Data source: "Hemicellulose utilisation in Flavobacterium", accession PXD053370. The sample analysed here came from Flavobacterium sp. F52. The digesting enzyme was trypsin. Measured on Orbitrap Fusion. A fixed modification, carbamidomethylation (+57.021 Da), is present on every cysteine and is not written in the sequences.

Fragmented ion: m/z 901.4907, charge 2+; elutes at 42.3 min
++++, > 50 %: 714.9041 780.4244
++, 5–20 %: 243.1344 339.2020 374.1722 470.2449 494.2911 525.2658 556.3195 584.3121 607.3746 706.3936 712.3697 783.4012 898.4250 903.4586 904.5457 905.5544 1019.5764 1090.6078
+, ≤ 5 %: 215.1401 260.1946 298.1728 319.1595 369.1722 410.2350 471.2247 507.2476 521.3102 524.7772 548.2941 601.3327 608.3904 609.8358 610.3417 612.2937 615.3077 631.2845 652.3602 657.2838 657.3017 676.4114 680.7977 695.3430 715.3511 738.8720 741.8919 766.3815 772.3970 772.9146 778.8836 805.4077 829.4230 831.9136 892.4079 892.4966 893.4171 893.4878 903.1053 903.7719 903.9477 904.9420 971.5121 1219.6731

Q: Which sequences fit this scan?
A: {"LEMPLQADPTVIYALK": "99%"}

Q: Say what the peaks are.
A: {"y_2": 260.1946, "y_4": 494.2911, "y_5": 607.3746, "y_8": 904.5457, "y_9": 1019.5764, "y_10": 1090.6078, "y_11^2+": 609.8358, "y_13^2+": 714.9041, "y_14^2+": 780.4244, "b_2": 243.1344, "b_3": 374.1722, "b_4": 471.2247, "b_5": 584.3121, "b_6": 712.3697, "b_7": 783.4012, "b_8": 898.4250, "y_13-NH3^2+": 706.3936, "b_6-NH3": 695.3430, "b_7-NH3": 766.3815, "a_2": 215.1401, "PTV internal": 298.1728, "PLQ internal": 339.2020, "PLQA internal": 410.2350, "PLQAD internal": 525.2658}

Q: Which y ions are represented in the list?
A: y2, y4, y5, y8, y9, y10, y11, y13 and y14.

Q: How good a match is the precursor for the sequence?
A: The calculated value is m/z 901.4921, and the resulting error is -1.5 ppm.